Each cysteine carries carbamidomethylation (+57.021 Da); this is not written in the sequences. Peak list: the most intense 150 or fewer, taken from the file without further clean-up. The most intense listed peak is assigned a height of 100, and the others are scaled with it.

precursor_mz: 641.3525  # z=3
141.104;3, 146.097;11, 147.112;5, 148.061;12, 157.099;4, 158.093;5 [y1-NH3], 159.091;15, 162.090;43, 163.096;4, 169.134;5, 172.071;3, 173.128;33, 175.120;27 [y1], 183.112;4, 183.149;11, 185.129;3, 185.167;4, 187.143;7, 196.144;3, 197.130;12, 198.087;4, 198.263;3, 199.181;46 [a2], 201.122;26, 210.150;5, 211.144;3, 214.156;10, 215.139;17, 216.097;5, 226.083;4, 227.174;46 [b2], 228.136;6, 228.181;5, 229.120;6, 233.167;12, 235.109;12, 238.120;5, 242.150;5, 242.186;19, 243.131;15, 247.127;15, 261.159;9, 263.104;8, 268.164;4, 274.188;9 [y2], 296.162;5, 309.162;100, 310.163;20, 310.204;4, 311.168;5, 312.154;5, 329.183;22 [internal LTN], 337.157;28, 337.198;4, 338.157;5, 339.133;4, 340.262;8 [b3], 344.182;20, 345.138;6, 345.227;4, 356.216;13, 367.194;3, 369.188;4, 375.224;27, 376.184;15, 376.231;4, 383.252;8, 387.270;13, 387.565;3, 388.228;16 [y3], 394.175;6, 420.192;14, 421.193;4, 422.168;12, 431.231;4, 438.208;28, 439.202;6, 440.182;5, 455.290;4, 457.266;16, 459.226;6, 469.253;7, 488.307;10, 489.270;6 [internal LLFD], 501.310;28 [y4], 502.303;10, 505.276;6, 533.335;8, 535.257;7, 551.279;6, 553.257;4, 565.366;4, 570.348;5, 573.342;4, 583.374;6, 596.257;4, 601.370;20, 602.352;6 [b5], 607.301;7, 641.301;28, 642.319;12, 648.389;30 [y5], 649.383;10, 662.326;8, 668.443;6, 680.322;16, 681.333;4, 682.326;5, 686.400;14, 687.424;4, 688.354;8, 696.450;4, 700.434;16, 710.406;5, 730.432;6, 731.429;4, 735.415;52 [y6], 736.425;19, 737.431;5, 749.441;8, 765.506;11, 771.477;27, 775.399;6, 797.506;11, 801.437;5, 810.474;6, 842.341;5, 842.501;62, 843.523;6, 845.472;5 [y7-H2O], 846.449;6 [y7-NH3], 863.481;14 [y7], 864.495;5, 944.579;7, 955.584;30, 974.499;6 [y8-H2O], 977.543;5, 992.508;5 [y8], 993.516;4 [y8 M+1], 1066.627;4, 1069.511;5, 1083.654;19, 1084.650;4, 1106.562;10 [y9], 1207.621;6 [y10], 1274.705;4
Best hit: LLLFDLTNEQSFLNVR
Estimated confidence: 99%
Close rivals: none found
Modifications: none
Chemical formula: C88H140N22O26
Calculated monoisotopic mass: 1921.0309 Da
From protein: Ras-related protein Rab-27A (RAB27A, P51159)
Protein's organism: Homo sapiens

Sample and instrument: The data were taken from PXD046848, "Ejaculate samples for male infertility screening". Taxonomy: Homo sapiens. Sample details: material: seminal plasma; clinical group: healthy normozoospermic fertile. Proteins were subjected to digestion with trypsin. Which instrument? Q Exactive HF.